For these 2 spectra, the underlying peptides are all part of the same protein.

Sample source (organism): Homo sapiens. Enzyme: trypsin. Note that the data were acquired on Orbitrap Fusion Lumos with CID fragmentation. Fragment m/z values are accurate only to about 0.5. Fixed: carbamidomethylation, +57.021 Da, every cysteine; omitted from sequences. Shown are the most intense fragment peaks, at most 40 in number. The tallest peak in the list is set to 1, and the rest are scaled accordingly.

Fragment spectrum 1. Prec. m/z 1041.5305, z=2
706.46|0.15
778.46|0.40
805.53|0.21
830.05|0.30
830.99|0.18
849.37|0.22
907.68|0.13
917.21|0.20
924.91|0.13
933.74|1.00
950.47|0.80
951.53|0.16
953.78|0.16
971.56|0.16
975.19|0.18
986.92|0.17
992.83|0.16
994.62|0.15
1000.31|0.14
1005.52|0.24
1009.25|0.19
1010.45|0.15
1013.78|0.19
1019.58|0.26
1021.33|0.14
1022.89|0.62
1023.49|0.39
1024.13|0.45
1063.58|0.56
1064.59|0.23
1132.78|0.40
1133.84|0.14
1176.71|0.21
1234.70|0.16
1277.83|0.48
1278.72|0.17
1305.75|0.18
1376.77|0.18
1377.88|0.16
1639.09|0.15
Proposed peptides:
- TDVKDFVTLLTANTCDIR	99%
Explained peaks:
706.46|0.15 [b6]
778.46|0.40 [y6]
805.53|0.21 [b7]
830.05|0.30 [?]
830.99|0.18 [?]
849.37|0.22 [y7]
907.68|0.13 [?]
917.21|0.20 [?]
924.91|0.13 [?]
933.74|1.00 [y16++]
950.47|0.80 [y8]
951.53|0.16 [y8 isotope]
953.78|0.16 [?]
971.56|0.16 [?]
975.19|0.18 [?]
986.92|0.17 [?]
992.83|0.16 [?]
994.62|0.15 [?]
1000.31|0.14 [?]
1005.52|0.24 [?]
1009.25|0.19 [?]
1010.45|0.15 [?]
1013.78|0.19 [?]
1019.58|0.26 [b9]
1021.33|0.14 [?]
1022.89|0.62 [?]
1023.49|0.39 [?]
1024.13|0.45 [?]
1063.58|0.56 [y9]
1064.59|0.23 [y9 isotope]
1132.78|0.40 [b10]
1133.84|0.14 [b10 isotope]
1176.71|0.21 [y10]
1234.70|0.16 [?]
1277.83|0.48 [y11]
1278.72|0.17 [y11 isotope]
1305.75|0.18 [?]
1376.77|0.18 [y12]
1377.88|0.16 [y12 isotope]
1639.09|0.15 [?]

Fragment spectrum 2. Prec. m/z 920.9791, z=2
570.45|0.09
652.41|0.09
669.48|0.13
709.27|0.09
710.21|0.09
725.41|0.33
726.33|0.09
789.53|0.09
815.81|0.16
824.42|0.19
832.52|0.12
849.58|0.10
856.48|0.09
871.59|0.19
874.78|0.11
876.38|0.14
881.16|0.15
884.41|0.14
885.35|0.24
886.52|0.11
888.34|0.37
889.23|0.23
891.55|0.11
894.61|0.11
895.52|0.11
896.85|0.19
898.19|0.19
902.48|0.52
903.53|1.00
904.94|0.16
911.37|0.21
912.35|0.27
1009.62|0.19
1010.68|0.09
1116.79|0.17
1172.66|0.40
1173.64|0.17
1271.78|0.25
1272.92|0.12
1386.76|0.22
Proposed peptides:
- KAAALDVYNAVSTSFQR	99%
Explained peaks:
570.45|0.09 [b6]
652.41|0.09 [b7-NH3]
669.48|0.13 [b7]
709.27|0.09 [?]
710.21|0.09 [?]
725.41|0.33 [y6]
726.33|0.09 [y6 isotope]
789.53|0.09 [?]
815.81|0.16 [?]
824.42|0.19 [y7]
832.52|0.12 [b8]
849.58|0.10 [?]
856.48|0.09 [?]
871.59|0.19 [?]
874.78|0.11 [?]
876.38|0.14 [?]
881.16|0.15 [?]
884.41|0.14 [?]
885.35|0.24 [?]
886.52|0.11 [?]
888.34|0.37 [?]
889.23|0.23 [?]
891.55|0.11 [?]
894.61|0.11 [?]
895.52|0.11 [y8]
896.85|0.19 [?]
898.19|0.19 [?]
902.48|0.52 [?]
903.53|1.00 [?]
904.94|0.16 [?]
911.37|0.21 [?]
912.35|0.27 [precursor-H2O++]
1009.62|0.19 [y9]
1010.68|0.09 [y9 isotope]
1116.79|0.17 [b11]
1172.66|0.40 [y10]
1173.64|0.17 [y10 isotope]
1271.78|0.25 [y11]
1272.92|0.12 [y11 isotope]
1386.76|0.22 [y12]

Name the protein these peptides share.
ATPase family AAA domain-containing protein 5 (ATAD5, Q96QE3).